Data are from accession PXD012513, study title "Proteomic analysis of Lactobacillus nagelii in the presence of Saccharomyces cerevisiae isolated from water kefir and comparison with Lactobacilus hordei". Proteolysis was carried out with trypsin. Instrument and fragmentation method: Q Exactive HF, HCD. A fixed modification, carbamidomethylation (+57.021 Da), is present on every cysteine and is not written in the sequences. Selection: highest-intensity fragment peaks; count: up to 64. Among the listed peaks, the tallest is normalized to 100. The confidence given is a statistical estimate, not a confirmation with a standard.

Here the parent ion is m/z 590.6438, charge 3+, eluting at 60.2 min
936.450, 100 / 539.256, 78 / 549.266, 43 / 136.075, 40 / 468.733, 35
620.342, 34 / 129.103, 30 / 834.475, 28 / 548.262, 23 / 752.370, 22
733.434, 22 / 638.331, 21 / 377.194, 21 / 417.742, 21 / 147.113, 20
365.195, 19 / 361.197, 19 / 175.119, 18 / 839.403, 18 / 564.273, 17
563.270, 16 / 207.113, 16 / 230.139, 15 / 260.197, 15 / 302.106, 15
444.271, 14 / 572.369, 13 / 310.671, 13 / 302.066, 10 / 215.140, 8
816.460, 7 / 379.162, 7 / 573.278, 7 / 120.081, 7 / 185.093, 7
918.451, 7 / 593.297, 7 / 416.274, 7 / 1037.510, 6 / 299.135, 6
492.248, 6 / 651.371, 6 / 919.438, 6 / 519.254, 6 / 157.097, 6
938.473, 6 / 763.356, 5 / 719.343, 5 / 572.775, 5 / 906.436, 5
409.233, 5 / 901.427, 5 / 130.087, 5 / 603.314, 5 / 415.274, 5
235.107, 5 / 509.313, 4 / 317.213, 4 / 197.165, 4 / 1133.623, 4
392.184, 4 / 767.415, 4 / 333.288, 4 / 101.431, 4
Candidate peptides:
1) KISYQITPSNVSNYR	secure
Modifications: none | Chemical formula: C78H124N22O25 | Matched intensity: 56% | Bonds covered: 8 of 14 | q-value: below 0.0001 | Species: Liquorilactobacillus hordei
Peak labels: 136.075 is Y immonium | 157.097 is internal PS-CO | 175.119 is y1 | 185.093 is internal PS | 215.140 is internal IT | 299.135 is internal PSN | 310.671 is b5++ | 379.162 is internal SYQ | 409.233 is b7-NH3++ | 417.742 is b7++ | 468.733 is y8++ | 492.248 is internal ISYQ | 519.254 is y9++ | 539.256 is y4 | 603.314 is b5-NH3 | 620.342 is b5 | 638.331 is y5 | 733.434 is b6 | 752.370 is y6 | 816.460 is b7-H2O | 834.475 is b7 | 839.403 is y7 | 918.451 is y8-H2O | 919.438 is y8-NH3 | 936.450 is y8 | 1037.510 is y9